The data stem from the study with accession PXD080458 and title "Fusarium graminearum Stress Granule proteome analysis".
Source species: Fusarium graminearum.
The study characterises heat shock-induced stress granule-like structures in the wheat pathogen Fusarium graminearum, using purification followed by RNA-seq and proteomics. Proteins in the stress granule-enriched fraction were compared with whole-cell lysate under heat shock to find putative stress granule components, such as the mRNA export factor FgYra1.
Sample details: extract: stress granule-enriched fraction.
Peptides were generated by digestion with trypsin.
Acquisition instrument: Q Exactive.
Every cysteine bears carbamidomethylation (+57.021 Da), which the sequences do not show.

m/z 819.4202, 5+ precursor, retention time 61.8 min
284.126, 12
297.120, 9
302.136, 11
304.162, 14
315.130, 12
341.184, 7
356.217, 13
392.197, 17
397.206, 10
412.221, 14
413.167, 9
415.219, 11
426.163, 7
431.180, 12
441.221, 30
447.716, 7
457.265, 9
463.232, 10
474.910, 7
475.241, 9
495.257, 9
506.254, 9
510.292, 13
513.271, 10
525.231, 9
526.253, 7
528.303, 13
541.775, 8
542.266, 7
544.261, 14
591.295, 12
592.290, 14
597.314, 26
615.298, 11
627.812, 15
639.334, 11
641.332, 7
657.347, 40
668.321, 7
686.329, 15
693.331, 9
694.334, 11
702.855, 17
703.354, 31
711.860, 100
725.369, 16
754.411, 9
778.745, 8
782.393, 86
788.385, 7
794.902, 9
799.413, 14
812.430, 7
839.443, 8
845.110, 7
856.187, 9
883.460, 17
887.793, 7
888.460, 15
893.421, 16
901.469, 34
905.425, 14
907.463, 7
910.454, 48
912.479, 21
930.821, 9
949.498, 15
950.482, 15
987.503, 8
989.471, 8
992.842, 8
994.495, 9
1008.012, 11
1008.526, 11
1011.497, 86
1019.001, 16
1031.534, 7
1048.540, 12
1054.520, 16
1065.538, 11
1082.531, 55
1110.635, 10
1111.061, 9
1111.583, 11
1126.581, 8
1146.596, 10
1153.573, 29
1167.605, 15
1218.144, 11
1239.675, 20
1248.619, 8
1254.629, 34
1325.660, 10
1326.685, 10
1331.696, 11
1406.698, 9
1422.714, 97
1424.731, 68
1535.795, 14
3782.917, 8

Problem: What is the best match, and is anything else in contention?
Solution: IIETAEPFFAQGQEVVLIAHSYGGIPATAATQGQGVHER (confident)

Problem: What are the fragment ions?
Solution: 304.162 y2, 441.221 y3, 597.314 y5, 725.369 y6, 782.393 y7, 910.454 y8, 1011.497 y9, 506.254 y9++, 1082.531 y10, 541.775 y10++, 1153.573 y11, 1254.629 y12, 627.812 y12++, 1325.660 y13, 1422.714 y14, 711.860 y14++, 474.910 y14+++, 1535.795 y15, 950.482 y19++, 1019.001 y20++, 1054.520 y21++, 703.354 y21+++, 1111.061 y22++, 1167.605 y23++, 778.745 y23+++, 887.793 y26+++, 949.498 y28+++, 356.217 b3, 457.265 b4, 528.303 b5, 657.347 b6, 754.411 b7, 901.469 b8, 1048.540 b9, 893.421 y8-NH3, 702.855 y14-H2O++, 510.292 b5-H2O, 639.334 b6-H2O, 883.460 b8-H2O, 284.126 int ETA-H2O, 297.120 int GQE-H2O, 302.136 int ETA, 315.130 int GQE, 341.184 int PATA, 392.197 int PFF, 412.221 int PATAA, 415.219 int IETA, 431.180 int ETAE, 463.232 int PFFA, 513.271 int PATAAT, 591.295 int PFFAQ, 475.241 y14+++ isotope

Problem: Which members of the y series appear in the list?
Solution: y2, y3, y5, y6, y7, y8, y9, y10, y11, y12, y13, y14, y15, y19, y20, y21, y22, y23, y26 and y28.

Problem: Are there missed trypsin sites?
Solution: It has none.

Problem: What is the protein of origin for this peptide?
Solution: Uncharacterized protein (MDCFG202_LOCUS51025, A0A8H3JUD4, Gibberella zeae), residues 58 to 96.